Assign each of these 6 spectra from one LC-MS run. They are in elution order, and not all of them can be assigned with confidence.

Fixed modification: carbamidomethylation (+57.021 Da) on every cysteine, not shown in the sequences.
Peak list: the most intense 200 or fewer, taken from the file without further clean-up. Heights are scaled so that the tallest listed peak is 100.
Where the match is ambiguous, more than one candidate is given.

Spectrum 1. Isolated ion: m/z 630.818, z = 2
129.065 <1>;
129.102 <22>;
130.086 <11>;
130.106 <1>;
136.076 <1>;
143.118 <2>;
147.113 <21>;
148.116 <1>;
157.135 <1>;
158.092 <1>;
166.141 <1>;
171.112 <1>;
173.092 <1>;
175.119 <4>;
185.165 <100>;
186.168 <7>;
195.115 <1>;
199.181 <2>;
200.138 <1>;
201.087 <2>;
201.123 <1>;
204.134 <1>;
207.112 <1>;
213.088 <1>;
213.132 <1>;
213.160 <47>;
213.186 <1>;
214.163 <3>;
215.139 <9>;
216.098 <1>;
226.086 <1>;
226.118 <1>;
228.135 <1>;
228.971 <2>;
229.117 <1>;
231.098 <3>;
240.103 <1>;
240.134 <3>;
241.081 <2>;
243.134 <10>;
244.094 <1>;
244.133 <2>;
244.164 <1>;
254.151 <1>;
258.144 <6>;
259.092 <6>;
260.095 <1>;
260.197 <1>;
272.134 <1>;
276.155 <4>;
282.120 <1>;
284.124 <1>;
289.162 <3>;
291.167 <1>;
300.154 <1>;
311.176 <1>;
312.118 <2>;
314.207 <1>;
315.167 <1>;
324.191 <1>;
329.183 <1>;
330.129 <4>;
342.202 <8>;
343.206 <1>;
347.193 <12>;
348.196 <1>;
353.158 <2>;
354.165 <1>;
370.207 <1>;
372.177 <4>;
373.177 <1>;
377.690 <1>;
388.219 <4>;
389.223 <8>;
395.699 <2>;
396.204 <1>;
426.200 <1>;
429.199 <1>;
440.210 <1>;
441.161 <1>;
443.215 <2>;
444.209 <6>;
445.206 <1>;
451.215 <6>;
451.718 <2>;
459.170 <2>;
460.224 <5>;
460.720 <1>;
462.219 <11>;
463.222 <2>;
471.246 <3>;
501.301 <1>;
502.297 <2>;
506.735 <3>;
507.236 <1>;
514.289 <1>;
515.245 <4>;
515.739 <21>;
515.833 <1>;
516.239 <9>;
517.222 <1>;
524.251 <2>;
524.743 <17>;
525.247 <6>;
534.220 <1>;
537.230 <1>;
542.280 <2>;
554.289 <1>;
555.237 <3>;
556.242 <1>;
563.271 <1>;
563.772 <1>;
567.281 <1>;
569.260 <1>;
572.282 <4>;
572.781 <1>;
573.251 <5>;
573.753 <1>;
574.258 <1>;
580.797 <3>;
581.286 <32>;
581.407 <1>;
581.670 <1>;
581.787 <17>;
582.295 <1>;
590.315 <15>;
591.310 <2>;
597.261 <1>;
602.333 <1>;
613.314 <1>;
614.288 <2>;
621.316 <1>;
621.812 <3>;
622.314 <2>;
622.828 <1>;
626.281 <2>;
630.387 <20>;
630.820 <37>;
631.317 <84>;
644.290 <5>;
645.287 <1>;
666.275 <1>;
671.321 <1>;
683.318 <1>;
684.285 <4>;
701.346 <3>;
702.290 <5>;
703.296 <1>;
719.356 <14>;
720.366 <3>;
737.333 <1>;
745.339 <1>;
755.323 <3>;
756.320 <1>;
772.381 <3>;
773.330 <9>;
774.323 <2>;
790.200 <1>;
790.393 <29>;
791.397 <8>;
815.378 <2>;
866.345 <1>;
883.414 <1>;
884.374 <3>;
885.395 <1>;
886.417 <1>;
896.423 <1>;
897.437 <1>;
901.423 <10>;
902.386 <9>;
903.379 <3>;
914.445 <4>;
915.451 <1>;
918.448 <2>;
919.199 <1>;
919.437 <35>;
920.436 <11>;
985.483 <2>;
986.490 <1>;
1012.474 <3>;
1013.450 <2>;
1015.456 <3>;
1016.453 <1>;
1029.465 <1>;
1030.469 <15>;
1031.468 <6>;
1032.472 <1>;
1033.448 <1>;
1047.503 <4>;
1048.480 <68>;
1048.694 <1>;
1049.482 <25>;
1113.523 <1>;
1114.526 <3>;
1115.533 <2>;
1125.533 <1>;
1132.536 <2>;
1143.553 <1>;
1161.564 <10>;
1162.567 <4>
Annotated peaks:
mz,ion
129.10,y1-18
130.09,y1-17
130.11,y1-18 isotope
147.11,y1
148.12,y1 isotope
173.09,internal Q[Deamidated]A-28
185.17,a2
186.17,a2 isotope
201.09,internal Q[Deamidated]A
213.16,b2
214.16,b2 isotope
215.14,internal LE-28
231.10,internal EQ[Deamidated]-28
241.08,internal EQ[Deamidated]-18
243.13,internal LE
258.14,y2-18
259.09,internal EQ[Deamidated]
260.10,internal EQ[Deamidated] isotope
276.16,y2
312.12,internal EQ[Deamidated]A-18
314.21,a3
315.17,internal KDA
324.19,b3-18
329.18,y3-18
330.13,internal EQ[Deamidated]A
342.20,b3
343.21,b3 isotope
347.19,y3
348.20,y3 isotope
354.17,internal LEQ[Deamidated]-18
372.18,internal LEQ[Deamidated]
373.18,internal LEQ[Deamidated] isotope
395.70,y7^2+
396.20,y7^2+ isotope
443.22,internal LEQ[Deamidated]A
444.21,y4-18
451.22,y8-18^2+
451.72,y8-18^2+ isotope
459.17,internal EQ[Deamidated]AE
460.22,y8^2+
462.22,y4
463.22,y4 isotope
471.25,b4
514.29,a5
515.74,y9-18^2+
516.24,y9-18^2+ isotope
524.74,y9^2+
525.25,y9^2+ isotope
542.28,b5
572.28,y10-18^2+
572.78,y10-18^2+ isotope
581.29,y10^2+
581.79,y10^2+ isotope
590.32,y5
621.81,precursor-18^2+
622.31,precursor-18^2+ isotope
630.82,precursor^2+
671.32,b6
701.35,y6-18
719.36,y6
772.38,y7-18
790.39,y7
791.40,y7 isotope
901.42,y8-18
914.45,b8
915.45,b8 isotope
919.44,y8
920.44,y8 isotope
985.48,b9
986.49,b9 isotope
1030.47,y9-18
1031.47,y9-18 isotope
1032.47,y9-18 2nd isotope
1048.48,y9
1049.48,y9 isotope
1114.53,b10
1115.53,b10 isotope
1143.55,y10-18
1161.56,y10
1162.57,y10 isotope
Candidate: VLEQ[Deamidated]AEKDAEK 0.99
Modifications: deamidation on Q4; Elemental formula: C53H89N13O22; Intensity explained: 72%; Neutral mass: 1259.621 Da

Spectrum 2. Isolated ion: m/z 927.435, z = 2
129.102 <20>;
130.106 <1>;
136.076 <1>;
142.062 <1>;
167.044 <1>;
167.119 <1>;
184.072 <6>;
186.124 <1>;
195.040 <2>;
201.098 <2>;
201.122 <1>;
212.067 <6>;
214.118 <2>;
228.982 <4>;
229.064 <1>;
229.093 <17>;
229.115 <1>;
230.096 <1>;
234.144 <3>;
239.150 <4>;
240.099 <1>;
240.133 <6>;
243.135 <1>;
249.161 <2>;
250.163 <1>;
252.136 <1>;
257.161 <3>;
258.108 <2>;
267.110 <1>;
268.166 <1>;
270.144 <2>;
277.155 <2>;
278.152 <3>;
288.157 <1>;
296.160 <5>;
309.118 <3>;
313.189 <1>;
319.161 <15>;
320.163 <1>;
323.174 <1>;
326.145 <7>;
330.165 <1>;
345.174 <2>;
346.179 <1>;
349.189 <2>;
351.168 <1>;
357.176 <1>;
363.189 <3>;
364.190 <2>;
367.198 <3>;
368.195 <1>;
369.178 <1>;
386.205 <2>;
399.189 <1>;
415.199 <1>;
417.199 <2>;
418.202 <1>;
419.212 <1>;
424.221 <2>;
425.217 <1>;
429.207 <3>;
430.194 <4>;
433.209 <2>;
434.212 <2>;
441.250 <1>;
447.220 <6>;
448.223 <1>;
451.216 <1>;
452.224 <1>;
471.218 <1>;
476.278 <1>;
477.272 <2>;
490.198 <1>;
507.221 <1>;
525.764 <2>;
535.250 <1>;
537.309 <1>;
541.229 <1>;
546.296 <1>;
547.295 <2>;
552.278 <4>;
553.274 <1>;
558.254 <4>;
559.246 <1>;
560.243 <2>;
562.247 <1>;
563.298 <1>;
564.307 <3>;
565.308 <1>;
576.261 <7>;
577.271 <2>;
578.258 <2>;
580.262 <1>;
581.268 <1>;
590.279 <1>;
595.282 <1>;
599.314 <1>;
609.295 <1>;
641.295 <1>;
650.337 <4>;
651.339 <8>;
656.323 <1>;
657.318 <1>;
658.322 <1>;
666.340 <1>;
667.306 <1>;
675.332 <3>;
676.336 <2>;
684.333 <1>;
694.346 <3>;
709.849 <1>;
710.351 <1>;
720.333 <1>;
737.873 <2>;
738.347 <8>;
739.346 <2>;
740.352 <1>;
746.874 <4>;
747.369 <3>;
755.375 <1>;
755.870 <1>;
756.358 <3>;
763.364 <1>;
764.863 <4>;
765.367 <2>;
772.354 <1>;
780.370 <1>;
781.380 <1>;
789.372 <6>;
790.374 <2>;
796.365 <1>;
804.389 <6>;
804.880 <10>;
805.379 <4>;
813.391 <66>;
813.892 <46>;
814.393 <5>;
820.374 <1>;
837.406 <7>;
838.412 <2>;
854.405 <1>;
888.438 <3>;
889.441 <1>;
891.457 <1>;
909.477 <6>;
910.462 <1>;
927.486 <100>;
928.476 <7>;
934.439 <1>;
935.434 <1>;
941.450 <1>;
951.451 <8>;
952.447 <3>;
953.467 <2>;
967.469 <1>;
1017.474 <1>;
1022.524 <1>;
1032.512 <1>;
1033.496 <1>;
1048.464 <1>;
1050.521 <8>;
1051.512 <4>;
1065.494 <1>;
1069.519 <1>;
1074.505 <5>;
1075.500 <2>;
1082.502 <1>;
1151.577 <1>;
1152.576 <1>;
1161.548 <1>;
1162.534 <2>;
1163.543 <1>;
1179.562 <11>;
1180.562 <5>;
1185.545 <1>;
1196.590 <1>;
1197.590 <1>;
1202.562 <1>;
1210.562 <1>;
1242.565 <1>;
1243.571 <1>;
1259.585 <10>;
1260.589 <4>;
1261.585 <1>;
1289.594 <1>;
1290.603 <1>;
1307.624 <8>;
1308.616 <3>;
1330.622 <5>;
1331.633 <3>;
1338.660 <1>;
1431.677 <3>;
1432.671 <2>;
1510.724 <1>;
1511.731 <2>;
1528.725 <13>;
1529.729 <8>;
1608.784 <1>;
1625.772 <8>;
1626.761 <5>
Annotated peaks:
mz,ion
186.12,internal KG
201.10,a2
212.07,b2-17
214.12,internal VN
229.09,b2
230.10,b2 isotope
240.10,internal EQ-18
252.14,internal PTA-18
257.16,internal QK
258.11,internal EQ
270.14,internal PTA
278.15,internal PPT-18
296.16,internal PPT
309.12,b3-17
313.19,internal VNV
319.16,y3
320.16,y3 isotope
326.15,b3
357.18,internal VEQ
367.20,internal PPTA
368.20,internal EQK-18
386.21,internal EQK
424.22,internal PPTAG
429.21,y4-18
430.19,y4-17
447.22,y4
448.22,y4 isotope
471.22,internal NVEQ
507.22,b5-17
552.28,internal PPTAGQ
558.25,y5-18
576.26,y5
578.26,b6-17
595.28,b6
657.32,y6-18
675.33,y6
676.34,y6 isotope
756.36,y15-17^2+
764.86,y15^2+
765.37,y15^2+ isotope
780.37,b8
789.37,y7
790.37,y7 isotope
804.39,y16-18^2+
804.88,y16-17^2+
805.38,y16-17^2+ isotope
813.39,y16^2+
813.89,y16^2+ isotope
814.39,y16^2+ 2nd isotope
888.44,y8
889.44,y8 isotope
1048.46,b11-17
1065.49,b11
1074.51,y10
1075.50,y10 isotope
1185.55,y11-17
1202.56,y11
1242.57,y12-17
1243.57,y12-17 isotope
1259.59,y12
1260.59,y12 isotope
1261.59,y12 2nd isotope
1330.62,y13
1331.63,y13 isotope
1431.68,y14
1432.67,y14 isotope
1510.72,y15-18
1511.73,y15-18 isotope
1528.73,y15
1529.73,y15 isotope
1625.77,y16
1626.76,y16 isotope
Candidate: NNPPTAGQGEVNVEQKGN[Deamidated] 0.98
Modifications: deamidation on N18; Elemental formula: C75H120N24O31; Intensity explained: 50%; Neutral mass: 1852.855 Da

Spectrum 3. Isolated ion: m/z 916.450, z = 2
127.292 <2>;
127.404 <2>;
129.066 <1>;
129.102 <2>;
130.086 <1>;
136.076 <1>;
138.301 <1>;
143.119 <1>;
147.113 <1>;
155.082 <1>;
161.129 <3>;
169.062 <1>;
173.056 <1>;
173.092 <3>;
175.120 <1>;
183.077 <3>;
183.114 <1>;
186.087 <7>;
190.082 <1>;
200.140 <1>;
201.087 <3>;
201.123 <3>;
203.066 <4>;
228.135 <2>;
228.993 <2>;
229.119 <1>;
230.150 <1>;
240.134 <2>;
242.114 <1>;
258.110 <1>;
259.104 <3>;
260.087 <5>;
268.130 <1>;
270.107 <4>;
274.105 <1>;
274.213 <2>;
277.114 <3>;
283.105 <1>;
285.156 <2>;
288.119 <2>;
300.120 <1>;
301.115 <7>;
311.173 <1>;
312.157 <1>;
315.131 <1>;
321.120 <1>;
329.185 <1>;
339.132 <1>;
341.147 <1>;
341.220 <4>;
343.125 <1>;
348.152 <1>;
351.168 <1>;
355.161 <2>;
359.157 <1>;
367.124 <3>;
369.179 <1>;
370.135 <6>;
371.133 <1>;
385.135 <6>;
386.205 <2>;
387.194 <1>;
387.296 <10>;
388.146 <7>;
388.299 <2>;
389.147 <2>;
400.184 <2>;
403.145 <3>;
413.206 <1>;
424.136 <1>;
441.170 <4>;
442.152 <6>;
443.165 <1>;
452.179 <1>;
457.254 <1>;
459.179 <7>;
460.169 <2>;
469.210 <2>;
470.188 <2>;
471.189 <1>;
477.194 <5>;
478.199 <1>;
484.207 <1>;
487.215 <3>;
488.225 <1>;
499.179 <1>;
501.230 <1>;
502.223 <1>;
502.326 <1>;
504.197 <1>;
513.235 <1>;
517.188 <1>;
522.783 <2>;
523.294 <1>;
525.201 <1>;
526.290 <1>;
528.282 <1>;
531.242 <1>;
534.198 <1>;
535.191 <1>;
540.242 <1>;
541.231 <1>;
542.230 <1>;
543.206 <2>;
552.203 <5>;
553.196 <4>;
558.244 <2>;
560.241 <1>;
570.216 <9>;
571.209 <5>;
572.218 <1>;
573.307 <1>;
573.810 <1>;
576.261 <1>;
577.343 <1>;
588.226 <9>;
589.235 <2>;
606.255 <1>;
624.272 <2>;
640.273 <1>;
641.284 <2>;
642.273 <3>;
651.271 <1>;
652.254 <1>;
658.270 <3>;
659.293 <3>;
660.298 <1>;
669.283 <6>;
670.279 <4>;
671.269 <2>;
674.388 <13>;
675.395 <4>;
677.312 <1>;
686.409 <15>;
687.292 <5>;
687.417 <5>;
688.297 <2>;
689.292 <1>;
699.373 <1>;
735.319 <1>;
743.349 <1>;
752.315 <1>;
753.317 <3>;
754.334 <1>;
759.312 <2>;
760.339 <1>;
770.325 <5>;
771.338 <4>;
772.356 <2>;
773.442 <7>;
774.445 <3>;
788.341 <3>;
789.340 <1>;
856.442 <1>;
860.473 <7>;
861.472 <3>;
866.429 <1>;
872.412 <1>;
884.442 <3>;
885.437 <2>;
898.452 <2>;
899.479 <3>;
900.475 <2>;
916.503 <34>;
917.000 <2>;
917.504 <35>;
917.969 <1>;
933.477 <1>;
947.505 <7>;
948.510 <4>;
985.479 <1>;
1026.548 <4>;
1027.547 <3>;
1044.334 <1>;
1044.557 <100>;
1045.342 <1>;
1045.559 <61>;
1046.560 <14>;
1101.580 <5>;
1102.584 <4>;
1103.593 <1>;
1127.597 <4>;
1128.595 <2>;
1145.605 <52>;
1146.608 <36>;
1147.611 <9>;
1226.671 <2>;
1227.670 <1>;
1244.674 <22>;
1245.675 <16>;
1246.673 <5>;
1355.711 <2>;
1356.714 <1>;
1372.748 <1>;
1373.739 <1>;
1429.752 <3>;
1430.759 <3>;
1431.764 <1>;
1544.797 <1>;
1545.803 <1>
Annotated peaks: none made
Candidate: no peptide assigned
Neutral mass: 1830.885 Da

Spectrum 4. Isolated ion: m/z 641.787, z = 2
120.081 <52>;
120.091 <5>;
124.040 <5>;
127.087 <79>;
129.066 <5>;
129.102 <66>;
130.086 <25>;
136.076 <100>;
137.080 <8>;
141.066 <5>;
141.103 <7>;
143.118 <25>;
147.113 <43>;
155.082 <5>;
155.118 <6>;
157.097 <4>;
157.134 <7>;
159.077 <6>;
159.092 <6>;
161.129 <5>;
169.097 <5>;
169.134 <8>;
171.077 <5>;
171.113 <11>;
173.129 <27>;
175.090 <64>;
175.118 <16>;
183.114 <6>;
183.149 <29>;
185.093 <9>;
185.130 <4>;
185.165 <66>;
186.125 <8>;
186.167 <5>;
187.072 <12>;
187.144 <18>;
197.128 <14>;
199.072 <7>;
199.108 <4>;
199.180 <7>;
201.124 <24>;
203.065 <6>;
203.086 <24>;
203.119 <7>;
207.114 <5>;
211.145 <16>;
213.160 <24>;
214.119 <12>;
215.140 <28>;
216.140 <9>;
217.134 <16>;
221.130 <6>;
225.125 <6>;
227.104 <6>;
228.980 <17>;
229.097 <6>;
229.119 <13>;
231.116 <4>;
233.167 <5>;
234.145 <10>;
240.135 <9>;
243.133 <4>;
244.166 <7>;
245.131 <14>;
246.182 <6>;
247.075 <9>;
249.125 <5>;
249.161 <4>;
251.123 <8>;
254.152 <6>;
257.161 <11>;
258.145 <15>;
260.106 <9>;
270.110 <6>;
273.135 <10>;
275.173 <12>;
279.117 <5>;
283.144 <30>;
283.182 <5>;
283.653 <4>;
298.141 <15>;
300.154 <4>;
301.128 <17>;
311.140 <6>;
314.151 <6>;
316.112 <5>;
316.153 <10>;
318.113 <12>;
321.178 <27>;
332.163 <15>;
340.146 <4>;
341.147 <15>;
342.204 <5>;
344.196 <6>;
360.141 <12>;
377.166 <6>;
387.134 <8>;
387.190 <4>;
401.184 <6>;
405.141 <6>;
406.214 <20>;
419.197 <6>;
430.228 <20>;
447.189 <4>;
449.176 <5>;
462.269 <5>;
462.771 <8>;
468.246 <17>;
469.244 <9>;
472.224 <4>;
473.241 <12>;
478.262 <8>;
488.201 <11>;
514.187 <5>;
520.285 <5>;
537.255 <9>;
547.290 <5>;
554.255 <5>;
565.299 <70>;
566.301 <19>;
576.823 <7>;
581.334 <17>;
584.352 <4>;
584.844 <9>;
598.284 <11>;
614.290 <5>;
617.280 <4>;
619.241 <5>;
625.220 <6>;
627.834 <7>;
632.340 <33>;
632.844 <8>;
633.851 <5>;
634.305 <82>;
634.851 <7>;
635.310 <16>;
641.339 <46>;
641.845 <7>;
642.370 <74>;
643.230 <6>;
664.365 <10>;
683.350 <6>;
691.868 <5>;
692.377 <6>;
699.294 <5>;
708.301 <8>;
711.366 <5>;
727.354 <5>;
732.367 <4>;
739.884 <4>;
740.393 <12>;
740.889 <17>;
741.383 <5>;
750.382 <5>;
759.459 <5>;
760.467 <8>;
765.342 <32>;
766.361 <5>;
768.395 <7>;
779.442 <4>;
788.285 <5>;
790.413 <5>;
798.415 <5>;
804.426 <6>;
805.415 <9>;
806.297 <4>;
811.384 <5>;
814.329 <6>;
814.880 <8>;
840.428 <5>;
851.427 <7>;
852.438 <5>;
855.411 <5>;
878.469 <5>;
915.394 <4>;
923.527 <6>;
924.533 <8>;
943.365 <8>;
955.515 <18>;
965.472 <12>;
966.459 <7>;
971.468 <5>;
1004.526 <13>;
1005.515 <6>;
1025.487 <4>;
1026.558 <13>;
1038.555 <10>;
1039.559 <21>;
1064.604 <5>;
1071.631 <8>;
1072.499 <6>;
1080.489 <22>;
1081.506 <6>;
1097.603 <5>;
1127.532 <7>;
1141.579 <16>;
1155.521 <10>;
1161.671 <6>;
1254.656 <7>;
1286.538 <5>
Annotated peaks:
mz,ion
129.10,y1-18
130.09,y1-17
147.11,y1
175.09,a2
203.09,b2
257.16,y2-18
258.15,y2-17
275.17,y2
298.14,internal N[Deamidated]SL-18
316.15,internal N[Deamidated]SL
318.11,b3
332.16,internal SLM
360.14,internal MPM
387.13,b4-18
405.14,b4
406.21,y3
447.19,internal MN[Deamidated]SL
488.20,internal PMMQ
537.26,y4
617.28,y5-17
634.31,y5
635.31,y5 isotope
765.34,y6
965.47,y8
1080.49,y9
Candidate: AMN[Deamidated]SLMPMMQK 0.99
Modifications: deamidation on N3; Elemental formula: C52H91N13O16S4; Intensity explained: 22%; Neutral mass: 1281.559 Da

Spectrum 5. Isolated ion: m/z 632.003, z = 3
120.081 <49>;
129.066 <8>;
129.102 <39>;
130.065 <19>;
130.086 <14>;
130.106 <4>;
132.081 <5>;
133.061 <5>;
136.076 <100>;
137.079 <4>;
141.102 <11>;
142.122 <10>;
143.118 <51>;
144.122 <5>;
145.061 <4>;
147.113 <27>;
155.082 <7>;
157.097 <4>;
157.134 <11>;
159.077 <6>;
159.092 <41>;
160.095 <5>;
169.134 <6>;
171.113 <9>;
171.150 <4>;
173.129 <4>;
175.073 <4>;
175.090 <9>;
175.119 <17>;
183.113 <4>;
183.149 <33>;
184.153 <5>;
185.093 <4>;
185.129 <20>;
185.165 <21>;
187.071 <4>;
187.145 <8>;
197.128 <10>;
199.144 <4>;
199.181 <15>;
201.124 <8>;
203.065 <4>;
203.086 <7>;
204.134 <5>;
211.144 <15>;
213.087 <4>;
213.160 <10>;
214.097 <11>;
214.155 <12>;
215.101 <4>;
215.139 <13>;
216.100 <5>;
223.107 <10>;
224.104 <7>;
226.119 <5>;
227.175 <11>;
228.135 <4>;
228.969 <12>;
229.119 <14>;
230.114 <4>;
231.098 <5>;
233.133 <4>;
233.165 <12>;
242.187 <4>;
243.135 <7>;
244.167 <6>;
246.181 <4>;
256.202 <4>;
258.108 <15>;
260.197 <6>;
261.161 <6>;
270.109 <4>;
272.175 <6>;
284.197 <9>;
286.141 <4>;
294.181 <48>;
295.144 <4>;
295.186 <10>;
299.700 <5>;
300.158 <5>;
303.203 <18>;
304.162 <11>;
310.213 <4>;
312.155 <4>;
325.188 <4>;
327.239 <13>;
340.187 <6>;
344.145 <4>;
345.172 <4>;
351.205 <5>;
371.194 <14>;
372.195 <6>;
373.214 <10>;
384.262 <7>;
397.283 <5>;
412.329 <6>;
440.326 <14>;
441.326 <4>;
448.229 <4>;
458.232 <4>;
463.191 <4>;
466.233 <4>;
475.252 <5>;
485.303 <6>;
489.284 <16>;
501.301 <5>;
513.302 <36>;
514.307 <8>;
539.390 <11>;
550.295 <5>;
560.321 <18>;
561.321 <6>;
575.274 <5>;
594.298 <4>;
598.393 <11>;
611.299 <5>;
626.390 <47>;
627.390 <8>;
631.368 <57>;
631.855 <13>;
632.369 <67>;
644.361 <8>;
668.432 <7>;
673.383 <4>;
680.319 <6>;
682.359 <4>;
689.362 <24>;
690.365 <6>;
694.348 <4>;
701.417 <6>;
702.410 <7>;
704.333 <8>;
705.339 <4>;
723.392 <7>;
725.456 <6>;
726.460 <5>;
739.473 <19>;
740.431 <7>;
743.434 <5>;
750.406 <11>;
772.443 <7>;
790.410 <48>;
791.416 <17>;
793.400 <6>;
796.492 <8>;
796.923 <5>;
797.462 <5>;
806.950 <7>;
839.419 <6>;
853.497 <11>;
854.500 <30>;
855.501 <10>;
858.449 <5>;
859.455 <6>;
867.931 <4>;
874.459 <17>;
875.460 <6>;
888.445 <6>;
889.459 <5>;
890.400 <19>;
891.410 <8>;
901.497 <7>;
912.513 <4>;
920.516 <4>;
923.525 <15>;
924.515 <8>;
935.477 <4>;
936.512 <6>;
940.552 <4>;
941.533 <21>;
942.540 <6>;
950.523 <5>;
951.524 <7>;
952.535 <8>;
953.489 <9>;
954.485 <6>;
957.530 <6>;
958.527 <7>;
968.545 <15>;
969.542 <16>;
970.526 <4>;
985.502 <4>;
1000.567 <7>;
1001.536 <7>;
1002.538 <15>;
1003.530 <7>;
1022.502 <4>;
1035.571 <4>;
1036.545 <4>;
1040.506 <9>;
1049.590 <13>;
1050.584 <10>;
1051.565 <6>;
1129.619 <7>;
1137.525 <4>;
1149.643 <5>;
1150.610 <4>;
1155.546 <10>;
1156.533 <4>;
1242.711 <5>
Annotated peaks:
mz,ion
129.10,y1-18
130.09,y1-17
130.11,y1-18 isotope
136.08,imm Y
137.08,imm Y isotope
147.11,y1
159.09,imm W
160.10,imm W isotope
246.18,y2
256.20,b2
303.20,y3
371.19,internal LQE
372.20,internal LQE isotope
384.26,b3
489.28,y4
513.30,b4
514.31,b4 isotope
560.32,y5
561.32,y5 isotope
598.39,a5
626.39,b5
627.39,b5 isotope
689.36,y6
690.37,y6 isotope
739.47,b6
790.41,y7
791.42,y7 isotope
854.50,b7
855.50,b7 isotope
867.93,y15-17^2+
874.46,b15^2+
923.53,b8-18
924.52,b8-17
941.53,b8
942.54,b8 isotope
1022.50,y9-18
1040.51,y9
1137.53,y10-18
1155.55,y10
Candidate: K[Methyl]LQEILDSYTEAWGVK 0.90
Modifications: methylation on K1; Elemental formula: C87H136N20O27; Intensity explained: 33%; Neutral mass: 1892.987 Da

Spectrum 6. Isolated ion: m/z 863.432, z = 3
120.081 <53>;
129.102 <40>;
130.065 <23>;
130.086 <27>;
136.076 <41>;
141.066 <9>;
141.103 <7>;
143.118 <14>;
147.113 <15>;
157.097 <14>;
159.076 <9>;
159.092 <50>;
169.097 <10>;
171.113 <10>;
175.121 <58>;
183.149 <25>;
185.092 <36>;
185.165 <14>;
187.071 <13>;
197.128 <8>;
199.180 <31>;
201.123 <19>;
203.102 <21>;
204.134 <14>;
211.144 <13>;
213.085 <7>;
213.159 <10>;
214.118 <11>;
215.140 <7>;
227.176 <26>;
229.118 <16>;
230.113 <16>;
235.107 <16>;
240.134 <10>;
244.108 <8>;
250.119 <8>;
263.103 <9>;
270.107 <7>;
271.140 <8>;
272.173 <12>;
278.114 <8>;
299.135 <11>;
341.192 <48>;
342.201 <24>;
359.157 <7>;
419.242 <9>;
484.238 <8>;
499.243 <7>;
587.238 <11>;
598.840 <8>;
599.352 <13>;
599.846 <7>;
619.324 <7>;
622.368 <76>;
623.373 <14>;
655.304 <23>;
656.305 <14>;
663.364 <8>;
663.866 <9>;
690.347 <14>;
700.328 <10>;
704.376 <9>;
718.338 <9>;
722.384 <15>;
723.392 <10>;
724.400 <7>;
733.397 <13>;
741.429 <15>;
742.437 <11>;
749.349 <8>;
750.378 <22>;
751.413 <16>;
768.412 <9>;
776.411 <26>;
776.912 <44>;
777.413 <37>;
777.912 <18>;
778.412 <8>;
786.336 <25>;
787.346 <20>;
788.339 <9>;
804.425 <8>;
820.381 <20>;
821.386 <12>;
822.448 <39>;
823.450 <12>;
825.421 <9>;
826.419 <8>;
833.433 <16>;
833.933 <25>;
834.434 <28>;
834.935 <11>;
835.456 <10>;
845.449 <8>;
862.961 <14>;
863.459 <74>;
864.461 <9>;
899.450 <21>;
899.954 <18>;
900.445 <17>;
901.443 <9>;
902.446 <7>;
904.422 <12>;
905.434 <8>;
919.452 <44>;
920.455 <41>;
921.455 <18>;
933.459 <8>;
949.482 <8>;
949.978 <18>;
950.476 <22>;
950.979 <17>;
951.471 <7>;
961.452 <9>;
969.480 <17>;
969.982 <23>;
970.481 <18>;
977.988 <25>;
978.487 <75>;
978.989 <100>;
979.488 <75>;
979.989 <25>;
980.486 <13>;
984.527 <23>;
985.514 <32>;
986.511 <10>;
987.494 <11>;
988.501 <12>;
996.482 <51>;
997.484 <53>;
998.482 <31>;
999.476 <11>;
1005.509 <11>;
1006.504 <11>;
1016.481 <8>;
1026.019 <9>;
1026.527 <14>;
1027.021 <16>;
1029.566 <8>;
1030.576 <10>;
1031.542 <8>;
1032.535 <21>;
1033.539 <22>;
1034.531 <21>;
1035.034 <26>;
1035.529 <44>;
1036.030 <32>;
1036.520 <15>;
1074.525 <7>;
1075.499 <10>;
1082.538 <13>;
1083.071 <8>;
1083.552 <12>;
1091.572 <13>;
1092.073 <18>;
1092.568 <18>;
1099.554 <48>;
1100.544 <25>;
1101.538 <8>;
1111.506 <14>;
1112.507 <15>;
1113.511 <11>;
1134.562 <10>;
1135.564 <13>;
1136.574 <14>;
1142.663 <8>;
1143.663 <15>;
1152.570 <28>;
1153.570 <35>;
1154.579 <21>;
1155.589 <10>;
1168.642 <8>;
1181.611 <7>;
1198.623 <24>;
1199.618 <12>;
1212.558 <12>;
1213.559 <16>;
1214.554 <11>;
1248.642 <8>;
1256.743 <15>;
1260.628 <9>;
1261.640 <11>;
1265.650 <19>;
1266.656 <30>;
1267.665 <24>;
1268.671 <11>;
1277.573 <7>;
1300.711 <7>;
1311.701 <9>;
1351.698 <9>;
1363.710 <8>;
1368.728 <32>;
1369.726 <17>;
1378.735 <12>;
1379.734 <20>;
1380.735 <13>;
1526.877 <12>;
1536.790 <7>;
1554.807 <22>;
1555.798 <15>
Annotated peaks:
mz,ion
120.08,imm F
129.10,y1-18
130.09,y1-17
136.08,imm Y
147.11,y1
213.09,b2-17
230.11,b2
359.16,b3
484.24,y4
655.30,y6
656.31,y6 isotope
749.35,b6
786.34,y7
787.35,y7 isotope
820.38,b7
821.39,b7 isotope
933.46,b8
996.48,y9
997.48,y9 isotope
998.48,y9 2nd isotope
1032.54,b9
1033.54,b9 isotope
1111.51,y10
1112.51,y10 isotope
1113.51,y10 2nd isotope
1212.56,y11
1213.56,y11 isotope
1214.55,y11 2nd isotope
Candidate: TQEKFDAIVLDLTDPIMGNSSYK at M+3 0.85
Modifications: none; Elemental formula: C114H181N27O39S; Intensity explained: 16%; Neutral mass: 2587.274 Da (M+3 peak)

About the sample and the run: The sample: organism: Metallosphaera javensis; material: whole cells; treatment: none (host monoculture). The proteins underwent trypsin digestion. Spectra were acquired by HCD fragmentation; the instrument was Orbitrap Exploris 480.